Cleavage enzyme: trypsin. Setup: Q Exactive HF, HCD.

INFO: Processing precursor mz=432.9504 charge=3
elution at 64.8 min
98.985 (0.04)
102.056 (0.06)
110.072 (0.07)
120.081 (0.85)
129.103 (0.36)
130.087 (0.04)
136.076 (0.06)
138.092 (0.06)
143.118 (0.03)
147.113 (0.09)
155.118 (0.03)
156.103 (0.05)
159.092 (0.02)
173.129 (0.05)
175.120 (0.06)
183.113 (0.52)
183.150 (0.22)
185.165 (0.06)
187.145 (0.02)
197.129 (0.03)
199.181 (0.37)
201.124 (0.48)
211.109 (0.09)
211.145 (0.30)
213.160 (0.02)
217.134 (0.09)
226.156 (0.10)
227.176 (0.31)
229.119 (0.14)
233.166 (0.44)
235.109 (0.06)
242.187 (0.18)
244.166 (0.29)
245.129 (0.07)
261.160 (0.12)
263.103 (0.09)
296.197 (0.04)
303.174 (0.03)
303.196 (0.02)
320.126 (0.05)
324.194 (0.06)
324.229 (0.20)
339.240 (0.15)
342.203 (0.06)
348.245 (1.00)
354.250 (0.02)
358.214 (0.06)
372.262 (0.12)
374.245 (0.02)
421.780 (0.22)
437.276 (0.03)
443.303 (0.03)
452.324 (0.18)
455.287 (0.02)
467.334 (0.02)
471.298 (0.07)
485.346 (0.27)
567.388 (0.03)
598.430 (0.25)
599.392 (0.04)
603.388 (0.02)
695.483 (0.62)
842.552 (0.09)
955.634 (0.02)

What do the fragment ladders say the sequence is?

The 3+ precursor at m/z 432.9504 corresponds to a neutral mass of 1295.829 Da.

From a start of water plus a proton (19.018), the y ions read from the C-terminal end:
y1 147.113: +128.095 = K
y2 244.166: +97.053 = P
y3 372.262: +128.096 = K
y4 485.346: +113.084 = L/I
y5 598.430: +113.084 = L/I
y6 695.483: +97.053 = P
y7 842.552: +147.069 = F
y8 955.634: +113.082 = L/I
Whole peptide (MH+) minus the last y ion: 341.20 = an unassigned stretch

Stepping through the b ions from the N-terminus, beginning from a proton (1.007):
b2 229.119: +228.112 = a gap that could be D + L/I, or E + V, or M + P
b3 342.203: +113.084 = L/I
b4 455.287: +113.084 = L/I

Reading, N- to C-terminus: <228.112>LLFPLLKPK (unresolved stretches are given as masses). L stands for leucine or isoleucine, which have the same mass.

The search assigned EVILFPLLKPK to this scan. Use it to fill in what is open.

- EV: calculated 228.111, observed 228.112
Its calculated mass is 1295.822 Da, and the precursor gives 1295.829.

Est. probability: 99%
Explained peaks:
  102.056 a_1
  120.081 imm(F)
  129.103 y_1-H2O
  130.087 y_1-NH3
  147.113 y_1
  183.150 int. PL-CO
  185.165 int. VI-CO
  199.181 int. IL-CO
  201.124 a_2
  211.109 b_2-H2O
  211.145 int. PL
  213.160 int. VI
  217.134 int. FP-CO
  226.156 y_2-H2O
  227.176 int. IL
  229.119 b_2
  233.166 int. LF-CO
  242.187 int. LK
  244.166 y_2
  245.129 int. FP
  261.160 int. LF
  324.194 b_3-H2O
  324.229 int. PLL
  339.240 int. LKP
  342.203 b_3
  348.245 y_6++
  354.250 y_3-H2O
  358.214 int. LFP
  372.262 y_3
  374.245 int. ILF
  421.780 y_7++
  437.276 b_4-H2O
  452.324 int. PLLK
  455.287 b_4
  467.334 y_4-H2O
  471.298 int. ILFP
  485.346 y_4
  598.430 y_5
  695.483 y_6
  842.552 y_7
  955.634 y_8